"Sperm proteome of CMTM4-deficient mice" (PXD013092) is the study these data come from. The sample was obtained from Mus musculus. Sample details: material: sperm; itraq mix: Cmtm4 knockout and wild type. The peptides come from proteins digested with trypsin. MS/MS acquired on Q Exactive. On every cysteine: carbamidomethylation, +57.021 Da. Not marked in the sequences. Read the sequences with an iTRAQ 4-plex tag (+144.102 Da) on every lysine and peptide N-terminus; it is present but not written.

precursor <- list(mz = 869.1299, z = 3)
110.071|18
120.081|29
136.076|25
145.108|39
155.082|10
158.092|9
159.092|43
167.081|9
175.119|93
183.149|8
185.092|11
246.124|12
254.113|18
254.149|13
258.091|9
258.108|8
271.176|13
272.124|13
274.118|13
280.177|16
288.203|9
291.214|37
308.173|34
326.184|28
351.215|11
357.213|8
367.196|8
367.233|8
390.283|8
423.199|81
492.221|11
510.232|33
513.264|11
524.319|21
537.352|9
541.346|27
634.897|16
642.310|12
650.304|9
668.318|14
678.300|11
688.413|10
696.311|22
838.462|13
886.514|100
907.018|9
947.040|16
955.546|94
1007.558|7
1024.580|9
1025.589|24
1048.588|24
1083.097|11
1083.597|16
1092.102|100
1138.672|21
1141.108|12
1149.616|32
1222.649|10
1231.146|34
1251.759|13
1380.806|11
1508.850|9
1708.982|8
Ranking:
#1 YN(deam)SWPSSLQELLRPTFPGVIR | 99%
PTMs: deamidation on N2 | Calculated monoisotopic mass: 2604.3822 Da | Source protein: UDP-glucose:glycoprotein glucosyltransferase 1 (Uggt1, Q6P5E4) | Observed mass: 2604.368 Da | Order not shown by the fragments: S6-E10, L11-R13, P14-T15, P17-V19
Matched peaks:
- 120.081: F immonium
- 136.076: Y immonium
- 145.108: whole tag
- 155.082: PG internal
- 158.092: y(1)-NH3
- 159.092: W immonium
- 167.081: PS-H2O internal
- 175.119: y(1)
- 185.092: PS internal
- 246.124: SW-CO internal
- 254.113: PSS-H2O internal
- 254.149: PGV internal
- 258.108: QE internal
- 271.176: y(5)++
- 272.124: PSS internal
- 274.118: SW internal
- 280.177: a(1)
- 288.203: y(2)
- 308.173: b(1)
- 367.233: PGVI internal
- 423.199: b(2)
- 492.221: b(3)-H2O
- 510.232: b(3)
- 513.264: PSSLQ internal
- 524.319: y(5)-NH3
- 541.346: y(5)
- 634.897: y(11)++
- 642.310: PSSLQE internal
- 668.318: a(4)
- 678.300: b(4)-H2O
- 688.413: y(6)
- 696.311: b(4)
- 886.514: y(8)
- 907.018: y(16)++
- 947.040: y(17)-NH3++
- 955.546: y(17)++
- 1025.589: y(9)-NH3
- 1048.588: y(18)++
- 1083.097: y(19)-H2O++
- 1083.597: y(19)-NH3++
- 1092.102: y(19)++
- 1138.672: y(10)-NH3
- 1141.108: y(20)-NH3++
- 1149.616: y(20)++
- 1251.759: y(11)-NH3
- 1380.806: y(12)-NH3
- 1508.850: y(13)-NH3
- 1708.982: y(15)-NH3